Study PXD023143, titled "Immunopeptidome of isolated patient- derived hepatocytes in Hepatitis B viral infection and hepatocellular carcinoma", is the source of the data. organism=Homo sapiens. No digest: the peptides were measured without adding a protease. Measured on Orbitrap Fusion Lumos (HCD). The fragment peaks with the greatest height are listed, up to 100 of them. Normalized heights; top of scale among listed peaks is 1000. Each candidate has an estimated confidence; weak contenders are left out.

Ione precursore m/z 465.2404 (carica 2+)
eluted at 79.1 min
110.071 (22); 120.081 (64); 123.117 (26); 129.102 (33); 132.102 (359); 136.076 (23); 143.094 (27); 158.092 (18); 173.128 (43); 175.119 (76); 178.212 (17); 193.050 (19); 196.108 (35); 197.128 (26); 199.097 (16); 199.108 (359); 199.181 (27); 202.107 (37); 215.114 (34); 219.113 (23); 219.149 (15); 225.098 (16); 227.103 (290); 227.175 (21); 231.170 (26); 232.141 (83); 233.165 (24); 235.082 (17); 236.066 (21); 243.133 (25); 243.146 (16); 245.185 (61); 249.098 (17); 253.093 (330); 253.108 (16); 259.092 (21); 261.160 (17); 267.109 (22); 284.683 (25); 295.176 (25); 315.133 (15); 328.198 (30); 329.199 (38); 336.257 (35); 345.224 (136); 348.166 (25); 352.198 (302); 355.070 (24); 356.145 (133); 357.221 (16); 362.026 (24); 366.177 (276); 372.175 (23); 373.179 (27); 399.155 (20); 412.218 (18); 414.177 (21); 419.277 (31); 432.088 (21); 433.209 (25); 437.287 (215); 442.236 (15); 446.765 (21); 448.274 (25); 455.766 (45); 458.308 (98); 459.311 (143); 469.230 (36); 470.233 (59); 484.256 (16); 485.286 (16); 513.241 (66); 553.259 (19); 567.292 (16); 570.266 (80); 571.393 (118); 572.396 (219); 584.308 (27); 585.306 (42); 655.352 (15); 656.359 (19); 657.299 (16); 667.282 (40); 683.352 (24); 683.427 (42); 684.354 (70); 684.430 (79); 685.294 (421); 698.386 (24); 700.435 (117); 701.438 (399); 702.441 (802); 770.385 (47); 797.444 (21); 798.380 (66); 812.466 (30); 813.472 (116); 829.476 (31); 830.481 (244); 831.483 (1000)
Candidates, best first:
* DHIFGDIL - 99%
Molecular formula: C43H64N10O13; Monoisotopic mass: 928.4654 Da; Precursor error: +0.9 ppm; Backbone bonds with an ion: 6 of 7; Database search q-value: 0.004; Residues the ladder does not order: D1-H2
Peak assignments:
  132.102 y1
  245.185 y2
  253.093 b2
  366.177 b3
  513.241 b4
  570.266 b5
  685.294 b6
  798.380 b7
  227.175 y2-H2O
  235.082 b2-H2O
  348.166 b3-H2O
  667.282 b6-H2O
  225.098 a2
  657.299 a6
  770.385 a7
  433.209 int. IFGD
  110.071 H immonium
  120.081 F immonium